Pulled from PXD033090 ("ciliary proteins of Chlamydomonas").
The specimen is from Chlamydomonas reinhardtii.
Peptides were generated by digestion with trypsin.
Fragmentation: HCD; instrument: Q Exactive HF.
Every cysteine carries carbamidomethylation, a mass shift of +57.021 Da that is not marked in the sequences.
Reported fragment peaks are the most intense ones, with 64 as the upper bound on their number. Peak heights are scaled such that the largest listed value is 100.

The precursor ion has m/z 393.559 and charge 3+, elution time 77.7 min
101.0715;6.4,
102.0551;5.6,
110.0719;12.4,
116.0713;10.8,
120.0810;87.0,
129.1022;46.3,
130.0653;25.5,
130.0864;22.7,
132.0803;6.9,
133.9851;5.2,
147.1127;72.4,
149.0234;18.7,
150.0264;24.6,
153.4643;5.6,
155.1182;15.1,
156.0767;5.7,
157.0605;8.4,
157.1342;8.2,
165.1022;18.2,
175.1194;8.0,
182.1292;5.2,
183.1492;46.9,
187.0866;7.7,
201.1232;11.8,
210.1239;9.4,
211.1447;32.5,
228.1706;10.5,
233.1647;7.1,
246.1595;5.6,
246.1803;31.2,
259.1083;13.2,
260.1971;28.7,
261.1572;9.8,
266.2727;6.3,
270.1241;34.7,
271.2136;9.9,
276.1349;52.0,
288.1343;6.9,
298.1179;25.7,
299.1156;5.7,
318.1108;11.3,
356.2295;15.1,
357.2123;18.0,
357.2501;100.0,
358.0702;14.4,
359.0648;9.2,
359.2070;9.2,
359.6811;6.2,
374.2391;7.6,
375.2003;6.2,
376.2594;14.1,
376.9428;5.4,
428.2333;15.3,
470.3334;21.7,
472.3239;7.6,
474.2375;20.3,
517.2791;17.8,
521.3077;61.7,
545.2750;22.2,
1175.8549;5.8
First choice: KVMDALFQVK - 99%
Modified residues: none | Calculated monoisotopic mass: 1177.6529 Da | Matched intensity: 44% | Backbone bonds with an ion: 8 of 9 | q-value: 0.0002
Annotation: imm. Q (101.0715) | imm. F (120.0810) | y1-H2O (129.1022) | y1-NH3 (130.0864) | y1 (147.1127) | b2-NH3 (211.1447) | b2 (228.1706) | y2 (246.1803) | y4^2 (261.1572) | internal-MDA (318.1108) | y3-H2O (356.2295) | y3-NH3 (357.2123) | b3 (359.2070) | y3 (374.2391) | internal-FQV (375.2003) | b4 (474.2375) | a5 (517.2791) | y4 (521.3077) | b5 (545.2750)